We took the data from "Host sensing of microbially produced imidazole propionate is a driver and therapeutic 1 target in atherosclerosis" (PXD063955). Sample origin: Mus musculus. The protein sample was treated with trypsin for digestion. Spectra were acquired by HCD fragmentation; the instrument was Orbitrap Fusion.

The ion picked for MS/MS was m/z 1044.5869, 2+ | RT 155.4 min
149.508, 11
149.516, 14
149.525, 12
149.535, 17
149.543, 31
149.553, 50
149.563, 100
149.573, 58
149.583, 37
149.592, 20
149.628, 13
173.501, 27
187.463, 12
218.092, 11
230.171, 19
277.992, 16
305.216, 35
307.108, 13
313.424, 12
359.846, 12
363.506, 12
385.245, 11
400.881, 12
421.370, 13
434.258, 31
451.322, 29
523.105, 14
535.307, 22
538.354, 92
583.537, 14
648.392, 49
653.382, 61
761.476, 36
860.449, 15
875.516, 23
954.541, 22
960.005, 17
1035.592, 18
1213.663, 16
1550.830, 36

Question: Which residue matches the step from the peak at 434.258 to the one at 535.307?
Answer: The distance between the peaks is 101.049, which fits the residue mass of threonine (T), 101.048.

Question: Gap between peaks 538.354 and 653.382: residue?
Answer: Measured gap 115.028 versus residue mass 115.027: a match to asparagine (N) with deamidation.

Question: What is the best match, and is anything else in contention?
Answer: [TMTpro]-ETLLNSATTSLN[Deamidated]SK[TMTpro] (prob. 99%)

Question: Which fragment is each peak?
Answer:
ion	m/z
tag ion	305.216
b1	434.258
y1	451.322
b2	535.307
y2	538.354
b3	648.392
y3	653.382
b4	761.476
b5	875.516
y6	954.541
parent-H2O++	1035.592
y9	1213.663
b12	1550.830

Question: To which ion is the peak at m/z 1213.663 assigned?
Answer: The peak at m/z 1213.663 comes from y9, that is, the last 9 residues (SATTSLNSK), charge 1+.

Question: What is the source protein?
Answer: T-complex protein 1 subunit delta (Cct4, P80315), residues 161 to 174.

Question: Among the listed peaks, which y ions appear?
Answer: y1, y2, y3, y6 and y9.

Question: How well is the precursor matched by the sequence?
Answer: Taking 1044.5876 as the calculated m/z, the error equals -0.7 ppm.